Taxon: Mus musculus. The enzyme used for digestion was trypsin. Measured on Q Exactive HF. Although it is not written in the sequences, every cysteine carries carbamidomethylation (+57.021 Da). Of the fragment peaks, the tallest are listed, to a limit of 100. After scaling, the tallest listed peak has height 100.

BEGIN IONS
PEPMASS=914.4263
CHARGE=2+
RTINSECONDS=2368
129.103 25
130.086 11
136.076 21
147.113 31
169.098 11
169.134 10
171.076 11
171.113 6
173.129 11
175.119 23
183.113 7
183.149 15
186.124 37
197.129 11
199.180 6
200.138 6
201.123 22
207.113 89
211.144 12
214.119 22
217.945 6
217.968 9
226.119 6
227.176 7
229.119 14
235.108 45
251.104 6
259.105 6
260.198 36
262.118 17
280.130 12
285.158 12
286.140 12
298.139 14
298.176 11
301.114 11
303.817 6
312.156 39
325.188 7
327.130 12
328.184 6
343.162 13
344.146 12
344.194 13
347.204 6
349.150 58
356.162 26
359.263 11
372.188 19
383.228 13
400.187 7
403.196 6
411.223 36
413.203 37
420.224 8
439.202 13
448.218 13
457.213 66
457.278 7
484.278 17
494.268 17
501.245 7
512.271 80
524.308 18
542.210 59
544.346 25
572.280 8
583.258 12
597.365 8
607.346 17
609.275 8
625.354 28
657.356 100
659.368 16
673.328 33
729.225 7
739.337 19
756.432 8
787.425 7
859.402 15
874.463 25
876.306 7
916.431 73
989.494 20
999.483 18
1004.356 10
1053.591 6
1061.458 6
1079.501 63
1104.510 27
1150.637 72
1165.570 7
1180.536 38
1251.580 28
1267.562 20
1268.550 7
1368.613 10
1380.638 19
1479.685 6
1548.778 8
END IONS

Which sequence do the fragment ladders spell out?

The precursor m/z of 914.4263 at charge 2+ translates to a neutral mass of 1826.838 Da.

y series, read from the C-terminus, beginning at water plus a proton (19.018):
y1 147.113: +128.095 = K
y2 260.198: +113.085 = L/I
y3 359.263: +99.065 = V
y5 544.346: +185.083 = maybe A + N, or G + Q; order not shown
y6 659.368: +115.022 = D
y7 787.425: +128.057 = Q
y8 874.463: +87.038 = S
y9 989.494: +115.031 = D
y10 1104.510: +115.016 = D
y11 1251.580: +147.070 = F
y12 1380.638: +129.058 = E
Final y -> MH+: 447.21 = an unread stretch

b ladder from the N-terminus, baseline proton = 1.007:
b2 235.108: +234.101 = maybe A + Y, or F + S, or H + P; order not shown
b3 349.150: +114.042 = N
b4 448.218: +99.068 = V

Combined: [234.101]NVEFDDSQD[185.083]VLK. These steps give only the mass of each gap. Read L as L or I.

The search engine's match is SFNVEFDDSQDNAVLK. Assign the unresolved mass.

Gap 234.101 -> SF (234.100)
Gap 185.083 -> NA (185.080)
Whole peptide: calculated 1826.832 Da, measured 1826.838.

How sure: very high
Peaks accounted for: 129.103 y1-H2O, 130.086 y1-NH3, 147.113 y1, 207.113 a2, 235.108 b2, 260.198 y2, 285.158 NAV internal, 301.114 DNA internal, 343.162 NVE internal, 349.150 b3, 359.263 y3, 420.224 a4, 448.218 b4, 544.346 y5, 659.368 y6, 787.425 y7, 874.463 y8, 989.494 y9, 1104.510 y10, 1251.580 y11, 1380.638 y12, 1479.685 y13